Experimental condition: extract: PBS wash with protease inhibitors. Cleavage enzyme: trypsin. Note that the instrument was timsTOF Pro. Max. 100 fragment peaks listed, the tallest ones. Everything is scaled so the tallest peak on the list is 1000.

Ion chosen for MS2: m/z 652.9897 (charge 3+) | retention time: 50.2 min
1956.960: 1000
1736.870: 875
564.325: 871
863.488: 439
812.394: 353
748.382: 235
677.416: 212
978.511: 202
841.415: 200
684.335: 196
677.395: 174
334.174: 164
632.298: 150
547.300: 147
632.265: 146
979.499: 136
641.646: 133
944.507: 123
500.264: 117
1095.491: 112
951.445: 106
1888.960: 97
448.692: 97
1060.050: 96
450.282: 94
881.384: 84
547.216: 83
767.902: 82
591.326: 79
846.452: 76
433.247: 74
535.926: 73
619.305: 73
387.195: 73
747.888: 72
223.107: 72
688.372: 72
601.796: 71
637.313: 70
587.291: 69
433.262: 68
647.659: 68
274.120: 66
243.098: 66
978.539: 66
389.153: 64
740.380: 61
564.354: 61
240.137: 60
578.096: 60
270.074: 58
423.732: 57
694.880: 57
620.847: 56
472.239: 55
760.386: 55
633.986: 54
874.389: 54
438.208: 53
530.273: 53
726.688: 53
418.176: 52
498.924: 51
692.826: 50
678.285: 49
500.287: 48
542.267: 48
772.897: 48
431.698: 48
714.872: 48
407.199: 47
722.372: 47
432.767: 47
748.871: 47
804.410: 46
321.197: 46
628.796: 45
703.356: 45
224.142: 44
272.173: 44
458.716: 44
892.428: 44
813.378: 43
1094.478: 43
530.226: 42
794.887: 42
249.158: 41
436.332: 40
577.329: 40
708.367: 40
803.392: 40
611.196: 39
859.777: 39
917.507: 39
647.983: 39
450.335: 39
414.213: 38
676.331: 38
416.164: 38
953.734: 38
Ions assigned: y(3) 450.282 | y(4) 564.325 | y(5) 677.416 | y(6) 863.488 | y(7) 978.511 | y(9) 2+ 619.305 | y(11) 2+ 747.888 | y(12) 2+ 812.394 | y(13) 1736.870 | y(14) 3+ 633.986 | b(3) 334.174 | b(9) 1094.478 | y(3)-NH3 433.262 | y(4)-NH3 547.300 | y(6)-NH3 846.452 | y(6)-NH3 2+ 423.732 | y(12)-H2O 2+ 803.392 | b(7)-H2O 2+ 431.698 | b(10)-NH3 2+ 632.265 | parent 1956.960 | internal WLN 414.213 | internal KEC[Carbamidomethyl] 418.176 | internal EKEC[Carbamidomethyl] 547.216
Interpretation: GYLEKEC[Carbamidomethyl]VDWLNKFR, 0.99
PTMs: carbamidomethylation on C7
Calculated monoisotopic mass: 1955.9564 Da
Precursor mass error: -4.6 ppm
Explained intensity: 49%
Bonds covered: 10 of 14
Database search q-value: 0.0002
Residues the ladder does not order: K5-E6, C7-V8, K13-R15